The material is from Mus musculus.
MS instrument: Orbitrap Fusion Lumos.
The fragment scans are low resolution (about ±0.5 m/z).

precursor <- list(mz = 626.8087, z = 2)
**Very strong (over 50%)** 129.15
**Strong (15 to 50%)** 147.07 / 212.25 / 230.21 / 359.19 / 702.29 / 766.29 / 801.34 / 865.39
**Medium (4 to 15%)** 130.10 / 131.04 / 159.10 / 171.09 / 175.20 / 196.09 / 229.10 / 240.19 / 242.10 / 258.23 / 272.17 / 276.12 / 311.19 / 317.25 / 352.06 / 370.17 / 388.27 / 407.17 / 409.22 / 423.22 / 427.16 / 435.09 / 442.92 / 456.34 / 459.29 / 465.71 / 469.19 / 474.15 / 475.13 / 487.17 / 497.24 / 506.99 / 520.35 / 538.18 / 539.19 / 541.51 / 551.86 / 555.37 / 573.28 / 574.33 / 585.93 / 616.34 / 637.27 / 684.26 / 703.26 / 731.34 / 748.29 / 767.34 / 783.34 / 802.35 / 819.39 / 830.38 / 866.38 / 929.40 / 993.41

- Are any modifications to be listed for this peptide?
  Reportable modification: yes; oxidation on M9.

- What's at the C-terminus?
  Lysine (K).

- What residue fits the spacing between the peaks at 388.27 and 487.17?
  For a gap of 98.90, the match is valine (V), with residue mass 99.07.

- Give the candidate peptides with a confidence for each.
  #1 ASTKVEVDM(+15.99)EK | 0.99

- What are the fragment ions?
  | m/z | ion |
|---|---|
| 129.15 | y1-H2O |
| 147.07 | y1 |
| 159.10 | b2 |
| 242.10 | b3-H2O |
| 276.12 | y2 |
| 370.17 | b4-H2O |
| 388.27 | b4 |
| 423.22 | y3 |
| 459.29 | a5 |
| 469.19 | b5-H2O |
| 487.17 | b5 |
| 497.24 | y8(2+) |
| 538.18 | y4 |
| 539.19 | y4+i |
| 616.34 | b6 |
| 637.27 | y5 |
| 748.29 | y6-H2O |
| 766.29 | y6 |
| 767.34 | y6+i |
| 830.38 | b8 |
| 865.39 | y7 |
| 866.38 | y7+i |
| 993.41 | y8 |

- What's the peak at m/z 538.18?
  Identity of m/z 538.18: y4 - the last 4 residues (DMEK), charge 1+.